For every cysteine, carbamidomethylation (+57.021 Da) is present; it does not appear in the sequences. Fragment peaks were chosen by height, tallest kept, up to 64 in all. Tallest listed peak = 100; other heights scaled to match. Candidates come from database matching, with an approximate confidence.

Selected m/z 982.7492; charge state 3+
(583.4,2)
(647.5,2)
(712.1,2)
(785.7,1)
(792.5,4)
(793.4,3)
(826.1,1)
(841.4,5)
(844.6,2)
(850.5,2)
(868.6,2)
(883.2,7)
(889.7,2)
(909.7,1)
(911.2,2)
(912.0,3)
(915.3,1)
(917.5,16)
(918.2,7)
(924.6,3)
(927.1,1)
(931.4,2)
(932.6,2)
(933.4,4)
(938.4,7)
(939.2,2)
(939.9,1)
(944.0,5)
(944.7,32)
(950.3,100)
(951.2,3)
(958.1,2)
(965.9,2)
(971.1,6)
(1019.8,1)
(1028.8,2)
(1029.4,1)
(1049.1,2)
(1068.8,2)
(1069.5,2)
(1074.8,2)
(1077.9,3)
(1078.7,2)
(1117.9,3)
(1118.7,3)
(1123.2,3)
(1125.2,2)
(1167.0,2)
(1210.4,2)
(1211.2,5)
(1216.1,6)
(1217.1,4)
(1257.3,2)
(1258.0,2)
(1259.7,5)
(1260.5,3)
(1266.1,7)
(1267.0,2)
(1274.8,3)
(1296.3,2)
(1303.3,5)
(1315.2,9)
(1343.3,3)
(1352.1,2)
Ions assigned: 792.5 = y7 | 1216.1 = y20++ | 1259.7 = y21++ +S | 944.7 = y24+++ +SVQ | 1167.0 = y20-H3PO4++ | 1028.8 = b18-H3PO4++ | 1303.3 = b23-H3PO4++ | 950.3 = prec-H3PO4+++
Proposed sequence: NSVQSGES[+79.9663]DS[+79.9663]DEEEESREPPIKLPK
Assignment confidence: tentative
Could also be: NSVQSGES[+79.9663]DSDEEEES[+79.9663]REPPIKLPK (doubtful); NSVQSGESDS[+79.9663]DEEEES[+79.9663]REPPIKLPK (doubtful)
These differ only in where the modification sits.
Observed mass: 2945.226 Da

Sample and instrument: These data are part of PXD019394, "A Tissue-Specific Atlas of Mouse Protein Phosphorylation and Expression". organism=Mus musculus. Recorded for this sample: run type: fraction series; material: testis; extract: phosphopeptides, SCX-IMAC enrichment; fraction: 10. Protein digestion was performed with trypsin. Instrument and fragmentation method: LTQ Orbitrap, CID. Fragments were measured at unit resolution, so match them within 0.5 m/z.